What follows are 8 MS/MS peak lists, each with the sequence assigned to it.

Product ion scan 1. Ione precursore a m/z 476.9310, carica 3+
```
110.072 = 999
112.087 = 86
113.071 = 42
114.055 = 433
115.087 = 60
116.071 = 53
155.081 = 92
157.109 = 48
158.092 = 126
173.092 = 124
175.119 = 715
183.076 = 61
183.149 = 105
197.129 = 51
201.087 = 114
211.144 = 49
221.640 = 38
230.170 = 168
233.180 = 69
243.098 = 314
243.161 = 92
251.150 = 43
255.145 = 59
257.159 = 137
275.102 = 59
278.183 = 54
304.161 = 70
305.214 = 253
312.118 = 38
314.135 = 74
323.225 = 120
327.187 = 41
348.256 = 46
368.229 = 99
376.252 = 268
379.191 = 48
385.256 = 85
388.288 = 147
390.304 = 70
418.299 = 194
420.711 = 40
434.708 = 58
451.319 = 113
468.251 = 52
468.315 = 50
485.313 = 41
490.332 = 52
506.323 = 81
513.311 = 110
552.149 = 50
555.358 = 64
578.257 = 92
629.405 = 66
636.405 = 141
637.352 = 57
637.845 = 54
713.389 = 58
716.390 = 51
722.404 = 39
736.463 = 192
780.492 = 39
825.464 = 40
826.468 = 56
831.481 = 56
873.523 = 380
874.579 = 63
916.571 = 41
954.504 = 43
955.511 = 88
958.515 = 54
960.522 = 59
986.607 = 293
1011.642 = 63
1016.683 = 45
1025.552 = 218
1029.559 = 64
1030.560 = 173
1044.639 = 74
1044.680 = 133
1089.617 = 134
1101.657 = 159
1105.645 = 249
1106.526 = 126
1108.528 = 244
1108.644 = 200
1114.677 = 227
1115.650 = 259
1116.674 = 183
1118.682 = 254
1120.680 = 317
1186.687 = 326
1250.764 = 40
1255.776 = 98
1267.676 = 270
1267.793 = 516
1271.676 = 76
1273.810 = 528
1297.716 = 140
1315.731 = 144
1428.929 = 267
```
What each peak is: 175.119 -> y1 +R | 304.161 -> y2 +E | 736.463 -> y3 +K[+304.2071] | 873.523 -> y4 +H | 986.607 -> y5 +L | 1115.650 -> y6 +E | 1186.687 -> y7 +A | 1315.731 -> y8 +E | 114.055 -> b1 +[+42.0106]-A | 243.098 -> b2 +E | 314.135 -> b3 +A | 157.109 -> y1-H2O | 158.092 -> y1-NH3 | 1297.716 -> y8-H2O | 110.072 -> imm H | 112.087 -> imm R-NH3 | 305.214 -> tag ion
First choice: [+42.0106]-AEAELHK[+304.2071]ER - 99%
Modifications: acetylation on the N-terminus and a TMTpro tag on K7; Error: +1.3 ppm; Organism: Homo sapiens

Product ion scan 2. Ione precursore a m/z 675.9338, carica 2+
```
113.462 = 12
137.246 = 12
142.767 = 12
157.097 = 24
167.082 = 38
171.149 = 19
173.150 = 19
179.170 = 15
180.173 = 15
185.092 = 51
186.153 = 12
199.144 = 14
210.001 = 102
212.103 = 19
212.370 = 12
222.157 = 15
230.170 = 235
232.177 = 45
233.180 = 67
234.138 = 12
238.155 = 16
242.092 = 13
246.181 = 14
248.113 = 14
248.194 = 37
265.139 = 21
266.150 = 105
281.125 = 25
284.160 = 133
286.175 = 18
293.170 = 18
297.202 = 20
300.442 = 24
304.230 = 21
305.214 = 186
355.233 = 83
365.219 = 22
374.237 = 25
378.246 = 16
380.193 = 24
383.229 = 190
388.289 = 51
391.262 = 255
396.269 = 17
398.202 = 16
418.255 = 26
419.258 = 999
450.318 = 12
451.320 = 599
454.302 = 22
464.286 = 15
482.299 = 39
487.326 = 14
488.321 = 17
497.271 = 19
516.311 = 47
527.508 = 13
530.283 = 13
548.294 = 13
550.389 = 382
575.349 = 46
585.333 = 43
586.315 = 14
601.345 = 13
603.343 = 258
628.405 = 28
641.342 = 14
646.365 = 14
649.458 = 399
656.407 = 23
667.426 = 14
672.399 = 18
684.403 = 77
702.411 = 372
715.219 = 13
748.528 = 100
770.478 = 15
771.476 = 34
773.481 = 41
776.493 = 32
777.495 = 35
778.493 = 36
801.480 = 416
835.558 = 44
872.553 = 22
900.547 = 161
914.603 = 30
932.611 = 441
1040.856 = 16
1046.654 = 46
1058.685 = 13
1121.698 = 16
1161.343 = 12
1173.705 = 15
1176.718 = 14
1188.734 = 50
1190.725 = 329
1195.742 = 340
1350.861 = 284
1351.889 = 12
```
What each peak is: 451.320 -> y1 +K[+304.2071] | 550.389 -> y2 +V | 649.458 -> y3 +V | 748.528 -> y4 +V | 835.558 -> y5 +S | 932.611 -> y6 +P | 419.258 -> b1 +[+304.2071]-N | 516.311 -> b2 +P | 603.343 -> b3 +S | 702.411 -> b4 +V | 801.480 -> b5 +V | 900.547 -> b6 +V | 914.603 -> y6-H2O | 585.333 -> b3-H2O | 586.315 -> b3-NH3 | 684.403 -> b4-H2O | 391.262 -> a1 | 488.321 -> a2 | 575.349 -> a3 | 773.481 -> a5 | 872.553 -> a6 | 667.426 -> precursor-NH3(2+) | 1350.861 -> precursor | 157.097 -> internal-PS-CO | 167.082 -> internal-PS-H2O | 171.149 -> internal-VV-CO | 185.092 -> internal-PS | 199.144 -> internal-VV | 266.150 -> internal-PSV-H2O | 284.160 -> internal-PSV | 286.175 -> internal-SVV | 383.229 -> internal-PSVV | 482.299 -> internal-PSVVV | 305.214 -> tag ion
First choice: [+304.2071]-NPSVVVK[+304.2071] - 99%
Modifications: a TMTpro tag on the N-terminus and a TMTpro tag on K7; Error: +0.2 ppm; Organism: Homo sapiens

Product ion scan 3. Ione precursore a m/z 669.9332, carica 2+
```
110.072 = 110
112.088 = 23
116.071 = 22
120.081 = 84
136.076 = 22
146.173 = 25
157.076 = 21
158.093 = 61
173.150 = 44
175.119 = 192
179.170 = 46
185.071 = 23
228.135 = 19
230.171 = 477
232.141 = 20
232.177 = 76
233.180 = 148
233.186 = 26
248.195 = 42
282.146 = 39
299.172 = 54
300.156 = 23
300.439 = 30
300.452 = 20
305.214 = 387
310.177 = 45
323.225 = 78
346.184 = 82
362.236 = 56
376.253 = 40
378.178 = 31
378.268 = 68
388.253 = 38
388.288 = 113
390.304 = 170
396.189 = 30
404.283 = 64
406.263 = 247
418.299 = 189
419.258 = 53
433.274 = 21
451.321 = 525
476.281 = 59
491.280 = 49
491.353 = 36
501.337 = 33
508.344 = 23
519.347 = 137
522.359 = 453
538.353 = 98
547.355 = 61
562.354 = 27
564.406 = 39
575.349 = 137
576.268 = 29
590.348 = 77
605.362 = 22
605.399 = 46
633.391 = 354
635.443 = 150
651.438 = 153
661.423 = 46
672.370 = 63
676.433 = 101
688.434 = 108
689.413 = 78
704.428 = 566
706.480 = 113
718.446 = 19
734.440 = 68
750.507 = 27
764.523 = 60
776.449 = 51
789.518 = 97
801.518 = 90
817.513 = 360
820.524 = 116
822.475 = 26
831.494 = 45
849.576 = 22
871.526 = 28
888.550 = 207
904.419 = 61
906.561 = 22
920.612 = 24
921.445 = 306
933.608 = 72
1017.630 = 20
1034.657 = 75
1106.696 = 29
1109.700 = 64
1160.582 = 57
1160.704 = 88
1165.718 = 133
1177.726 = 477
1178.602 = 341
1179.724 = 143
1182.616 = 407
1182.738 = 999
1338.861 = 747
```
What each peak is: 451.321 -> y1 +K[+304.2071] | 522.359 -> y2 +A | 635.443 -> y3 +I | 706.480 -> y4 +A | 820.524 -> y5 +N | 933.608 -> y6 +L | 406.263 -> b1 +[+304.2071]-T | 519.347 -> b2 +L | 633.391 -> b3 +N | 704.428 -> b4 +A | 817.513 -> b5 +I | 888.550 -> b6 +A | 501.337 -> b2-H2O | 871.526 -> b6-NH3 | 378.268 -> a1 | 491.353 -> a2 | 605.399 -> a3 | 676.433 -> a4 | 789.518 -> a5 | 661.423 -> precursor-NH3(2+) | 1338.861 -> precursor | 299.172 -> internal-LNA | 305.214 -> tag ion
First choice: [+304.2071]-TLNAIAK[+304.2071] - 98%
Modifications: a TMTpro tag on the N-terminus and a TMTpro tag on K7; Error: -0.7 ppm; Organism: Homo sapiens

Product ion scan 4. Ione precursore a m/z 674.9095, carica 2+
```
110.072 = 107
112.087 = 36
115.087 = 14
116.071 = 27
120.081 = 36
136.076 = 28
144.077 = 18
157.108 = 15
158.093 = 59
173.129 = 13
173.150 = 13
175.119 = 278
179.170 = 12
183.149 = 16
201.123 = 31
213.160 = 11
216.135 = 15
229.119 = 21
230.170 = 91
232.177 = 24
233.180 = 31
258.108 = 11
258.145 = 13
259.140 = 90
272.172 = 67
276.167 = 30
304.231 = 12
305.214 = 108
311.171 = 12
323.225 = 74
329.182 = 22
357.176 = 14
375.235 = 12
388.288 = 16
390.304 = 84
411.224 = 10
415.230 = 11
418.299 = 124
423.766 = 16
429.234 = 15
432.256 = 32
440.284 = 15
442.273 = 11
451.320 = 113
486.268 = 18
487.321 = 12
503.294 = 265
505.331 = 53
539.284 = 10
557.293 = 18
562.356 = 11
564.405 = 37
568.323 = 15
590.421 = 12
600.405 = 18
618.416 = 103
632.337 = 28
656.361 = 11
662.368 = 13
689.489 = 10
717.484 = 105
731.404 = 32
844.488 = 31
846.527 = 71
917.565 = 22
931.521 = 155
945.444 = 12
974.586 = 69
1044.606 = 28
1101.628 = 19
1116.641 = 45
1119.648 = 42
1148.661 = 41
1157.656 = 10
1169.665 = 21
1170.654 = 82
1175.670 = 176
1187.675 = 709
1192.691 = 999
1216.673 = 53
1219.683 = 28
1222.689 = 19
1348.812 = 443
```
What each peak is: 175.119 -> y1 +R | 276.167 -> y2 +T | 375.235 -> y3 +V | 432.256 -> y4 +G | 503.294 -> y5 +A | 632.337 -> y6 +E | 731.404 -> y7 +V | 844.488 -> y8 +L | 931.521 -> y9 +S | 418.299 -> b1 +[+304.2071]-I | 505.331 -> b2 +S | 618.416 -> b3 +L | 717.484 -> b4 +V | 846.527 -> b5 +E | 917.565 -> b6 +A | 974.586 -> b7 +G | 157.108 -> y1-H2O | 158.093 -> y1-NH3 | 259.140 -> y2-NH3 | 415.230 -> y4-NH3 | 486.268 -> y5-NH3 | 487.321 -> b2-H2O | 600.405 -> b3-H2O | 390.304 -> a1 | 590.421 -> a3 | 689.489 -> a4 | 1348.812 -> precursor | 258.108 -> internal-EAG | 258.145 -> internal-GVT | 329.182 -> internal-AGVT | 357.176 -> internal-VEAG | 429.234 -> internal-SLVE | 112.087 -> imm R-NH3 | 305.214 -> tag ion
First choice: [+304.2071]-ISLVEAGVTR - 99%
Modifications: a TMTpro tag on the N-terminus; Error: -0.2 ppm; Organism: Homo sapiens

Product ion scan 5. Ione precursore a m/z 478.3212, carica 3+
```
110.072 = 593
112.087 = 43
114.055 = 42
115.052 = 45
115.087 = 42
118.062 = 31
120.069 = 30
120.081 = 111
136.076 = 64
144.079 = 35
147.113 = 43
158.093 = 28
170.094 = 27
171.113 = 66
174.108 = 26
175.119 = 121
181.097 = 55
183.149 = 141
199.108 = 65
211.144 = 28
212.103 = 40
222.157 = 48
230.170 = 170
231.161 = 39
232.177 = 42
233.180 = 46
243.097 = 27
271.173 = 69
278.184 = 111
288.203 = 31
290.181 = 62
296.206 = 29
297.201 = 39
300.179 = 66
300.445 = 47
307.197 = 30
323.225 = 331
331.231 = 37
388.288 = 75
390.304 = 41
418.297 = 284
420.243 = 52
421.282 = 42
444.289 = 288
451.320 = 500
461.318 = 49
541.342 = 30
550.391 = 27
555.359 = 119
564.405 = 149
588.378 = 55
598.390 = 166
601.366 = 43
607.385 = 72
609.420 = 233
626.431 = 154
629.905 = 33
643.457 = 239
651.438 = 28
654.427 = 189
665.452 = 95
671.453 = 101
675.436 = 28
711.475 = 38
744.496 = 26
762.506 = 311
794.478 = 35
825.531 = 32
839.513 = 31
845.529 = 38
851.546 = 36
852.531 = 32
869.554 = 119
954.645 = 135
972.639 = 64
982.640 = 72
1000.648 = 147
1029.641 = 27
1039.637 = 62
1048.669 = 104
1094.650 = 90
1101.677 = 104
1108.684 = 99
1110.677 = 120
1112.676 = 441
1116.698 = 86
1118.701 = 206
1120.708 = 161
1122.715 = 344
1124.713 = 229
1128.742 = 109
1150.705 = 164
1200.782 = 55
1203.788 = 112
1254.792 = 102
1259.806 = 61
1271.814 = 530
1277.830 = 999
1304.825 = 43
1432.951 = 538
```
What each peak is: 451.320 -> y1 +K[+304.2071] | 564.405 -> y2 +I | 665.452 -> y3 +T | 762.506 -> y4 +P | 972.639 -> y6 +PI | 461.318 -> b1 +[+304.2071]-R | 231.161 -> b1(2+) | 671.453 -> b3 +PI | 869.554 -> b5 +PT | 982.640 -> b6 +I | 744.496 -> y4-H2O | 541.342 -> b2-NH3 | 271.173 -> b2-NH3(2+) | 654.427 -> b3-NH3 | 851.546 -> b5-H2O | 852.531 -> b5-NH3 | 643.457 -> a3 | 954.645 -> a6 | 1432.951 -> precursor | 112.087 -> imm R-NH3
First choice: [+304.2071]-RPIPTIK[+304.2071] - 95%
Modifications: a TMTpro tag on the N-terminus and a TMTpro tag on K7; Error: -0.3 ppm; Organism: Homo sapiens

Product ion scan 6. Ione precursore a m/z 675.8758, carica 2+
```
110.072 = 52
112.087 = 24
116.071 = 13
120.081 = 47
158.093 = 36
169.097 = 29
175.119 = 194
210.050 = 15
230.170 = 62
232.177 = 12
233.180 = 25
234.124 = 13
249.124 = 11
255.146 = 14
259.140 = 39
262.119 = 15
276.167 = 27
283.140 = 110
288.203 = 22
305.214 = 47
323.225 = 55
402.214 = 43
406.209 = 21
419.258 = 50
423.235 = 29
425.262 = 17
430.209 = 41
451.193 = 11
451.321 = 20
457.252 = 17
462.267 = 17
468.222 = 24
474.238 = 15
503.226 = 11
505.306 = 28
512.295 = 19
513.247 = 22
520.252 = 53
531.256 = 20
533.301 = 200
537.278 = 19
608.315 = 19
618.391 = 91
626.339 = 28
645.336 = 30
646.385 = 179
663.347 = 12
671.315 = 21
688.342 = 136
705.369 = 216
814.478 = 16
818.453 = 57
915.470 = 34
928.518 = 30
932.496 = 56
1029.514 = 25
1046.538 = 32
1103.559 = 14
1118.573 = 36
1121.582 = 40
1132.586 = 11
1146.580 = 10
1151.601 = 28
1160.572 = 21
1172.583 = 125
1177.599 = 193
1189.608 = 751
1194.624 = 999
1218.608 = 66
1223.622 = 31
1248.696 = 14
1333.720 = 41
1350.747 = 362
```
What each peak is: 175.119 -> y1 +R | 276.167 -> y2 +T | 423.235 -> y3 +F | 537.278 -> y4 +N | 608.315 -> y5 +A | 705.369 -> y6 +P | 818.453 -> y7 +I | 932.496 -> y8 +N | 419.258 -> b1 +[+304.2071]-N | 533.301 -> b2 +N | 646.385 -> b3 +I | 814.478 -> b5 +PA | 928.518 -> b6 +N | 158.093 -> y1-NH3 | 259.140 -> y2-NH3 | 406.209 -> y3-NH3 | 520.252 -> y4-NH3 | 688.342 -> y6-NH3 | 915.470 -> y8-NH3 | 505.306 -> a2 | 618.391 -> a3 | 1350.747 -> precursor | 283.140 -> internal-PAN | 430.209 -> internal-PANF | 531.256 -> internal-PANFT | 112.087 -> imm R-NH3 | 120.081 -> imm F | 305.214 -> tag ion
First choice: [+304.2071]-NNIPANFTR - 99%
Modifications: a TMTpro tag on the N-terminus; Error: -0.4 ppm; Organism: Homo sapiens

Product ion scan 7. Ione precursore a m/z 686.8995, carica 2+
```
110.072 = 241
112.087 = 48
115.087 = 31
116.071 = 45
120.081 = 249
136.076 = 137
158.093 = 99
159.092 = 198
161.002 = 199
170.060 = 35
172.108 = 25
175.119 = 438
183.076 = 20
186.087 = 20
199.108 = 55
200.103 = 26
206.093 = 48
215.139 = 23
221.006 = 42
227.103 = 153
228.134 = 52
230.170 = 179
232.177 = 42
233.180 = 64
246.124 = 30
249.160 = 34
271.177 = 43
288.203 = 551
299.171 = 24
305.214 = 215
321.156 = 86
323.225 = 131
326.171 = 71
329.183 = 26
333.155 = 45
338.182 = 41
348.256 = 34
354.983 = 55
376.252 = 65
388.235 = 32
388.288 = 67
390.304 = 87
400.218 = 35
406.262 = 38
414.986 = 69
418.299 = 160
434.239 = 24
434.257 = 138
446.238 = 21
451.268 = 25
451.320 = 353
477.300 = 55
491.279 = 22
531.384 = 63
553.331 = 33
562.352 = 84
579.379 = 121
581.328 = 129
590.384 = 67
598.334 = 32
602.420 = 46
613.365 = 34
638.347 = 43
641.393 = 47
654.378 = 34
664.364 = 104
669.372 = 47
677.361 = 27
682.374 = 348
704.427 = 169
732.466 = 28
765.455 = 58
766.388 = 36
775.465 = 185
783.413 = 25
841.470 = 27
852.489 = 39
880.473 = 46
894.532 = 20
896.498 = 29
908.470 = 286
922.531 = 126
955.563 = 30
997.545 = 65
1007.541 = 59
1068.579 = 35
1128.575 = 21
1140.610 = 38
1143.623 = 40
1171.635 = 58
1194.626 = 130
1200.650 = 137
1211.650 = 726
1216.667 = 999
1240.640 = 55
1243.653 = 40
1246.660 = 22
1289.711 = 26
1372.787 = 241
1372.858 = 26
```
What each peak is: 175.119 -> y1 +R | 338.182 -> y2 +Y | 451.268 -> y3 +L | 598.334 -> y4 +F | 669.372 -> y5 +A | 783.413 -> y6 +N | 896.498 -> y7 +L | 997.545 -> y8 +T | 376.252 -> b1 +[+304.2071]-A | 477.300 -> b2 +T | 590.384 -> b3 +L | 704.427 -> b4 +N | 775.465 -> b5 +A | 922.531 -> b6 +F | 158.093 -> y1-NH3 | 321.156 -> y2-NH3 | 434.239 -> y3-NH3 | 766.388 -> y6-NH3 | 348.256 -> a1 | 894.532 -> a6 | 1372.787 -> precursor | 299.171 -> internal-LNA | 329.183 -> internal-TLN | 333.155 -> internal-NAF | 400.218 -> internal-TLNA | 446.238 -> internal-LNAF | 112.087 -> imm R-NH3 | 120.081 -> imm F | 136.076 -> imm Y | 305.214 -> tag ion
First choice: [+304.2071]-ATLNAFLYR - 99%
Modifications: a TMTpro tag on the N-terminus; Error: +0.7 ppm

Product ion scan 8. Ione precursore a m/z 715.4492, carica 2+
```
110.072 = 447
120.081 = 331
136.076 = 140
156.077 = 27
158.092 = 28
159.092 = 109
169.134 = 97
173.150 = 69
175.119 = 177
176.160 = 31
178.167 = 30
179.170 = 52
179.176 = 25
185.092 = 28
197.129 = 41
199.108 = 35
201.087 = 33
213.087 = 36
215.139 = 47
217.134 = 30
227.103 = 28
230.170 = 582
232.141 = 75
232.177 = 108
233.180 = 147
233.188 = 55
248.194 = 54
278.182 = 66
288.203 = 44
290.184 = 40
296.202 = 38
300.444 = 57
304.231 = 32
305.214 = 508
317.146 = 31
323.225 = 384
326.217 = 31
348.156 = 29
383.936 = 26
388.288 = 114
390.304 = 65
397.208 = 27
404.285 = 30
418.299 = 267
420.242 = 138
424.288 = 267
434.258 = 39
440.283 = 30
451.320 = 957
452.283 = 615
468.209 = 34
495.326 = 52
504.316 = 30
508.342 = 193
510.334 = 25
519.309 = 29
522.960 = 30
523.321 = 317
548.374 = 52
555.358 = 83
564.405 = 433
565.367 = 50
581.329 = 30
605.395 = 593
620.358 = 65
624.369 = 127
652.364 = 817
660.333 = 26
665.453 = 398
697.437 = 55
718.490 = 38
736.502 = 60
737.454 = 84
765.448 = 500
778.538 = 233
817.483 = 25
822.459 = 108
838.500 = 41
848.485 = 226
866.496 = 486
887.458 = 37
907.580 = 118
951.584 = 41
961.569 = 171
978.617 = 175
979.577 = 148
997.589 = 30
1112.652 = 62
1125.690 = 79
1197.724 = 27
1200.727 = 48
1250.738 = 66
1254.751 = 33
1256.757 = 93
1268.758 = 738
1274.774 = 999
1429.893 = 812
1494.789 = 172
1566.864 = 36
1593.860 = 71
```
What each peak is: 451.320 -> y1 +K[+304.2071] | 564.405 -> y2 +L | 665.453 -> y3 +T | 778.538 -> y4 +L | 907.580 -> y5 +E | 978.617 -> y6 +A | 452.283 -> b1 +[+304.2071]-F | 523.321 -> b2 +A | 652.364 -> b3 +E | 765.448 -> b4 +L | 866.496 -> b5 +T | 979.577 -> b6 +L | 848.485 -> b5-H2O | 961.569 -> b6-H2O | 424.288 -> a1 | 495.326 -> a2 | 624.369 -> a3 | 737.454 -> a4 | 838.500 -> a5 | 951.584 -> a6 | 1429.893 -> precursor | 197.129 -> internal-LT-H2O | 201.087 -> internal-AE | 215.139 -> internal-LT | 120.081 -> imm F | 305.214 -> tag ion
First choice: [+304.2071]-FAELTLK[+304.2071] - 99%
Modifications: a TMTpro tag on the N-terminus and a TMTpro tag on K7; Error: +0.1 ppm; Organism: Homo sapiens

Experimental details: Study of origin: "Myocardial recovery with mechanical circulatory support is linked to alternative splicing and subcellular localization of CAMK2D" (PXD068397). Organism of origin: Homo sapiens. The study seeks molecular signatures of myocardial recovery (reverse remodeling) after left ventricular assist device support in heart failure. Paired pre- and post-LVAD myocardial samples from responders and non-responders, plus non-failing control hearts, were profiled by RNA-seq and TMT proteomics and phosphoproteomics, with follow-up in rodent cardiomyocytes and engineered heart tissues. The protease used was trypsin. These spectra were measured on Q Exactive HF-X. Fragment m/z values are singly charged equivalents where a charge could be assigned, and as recorded otherwise.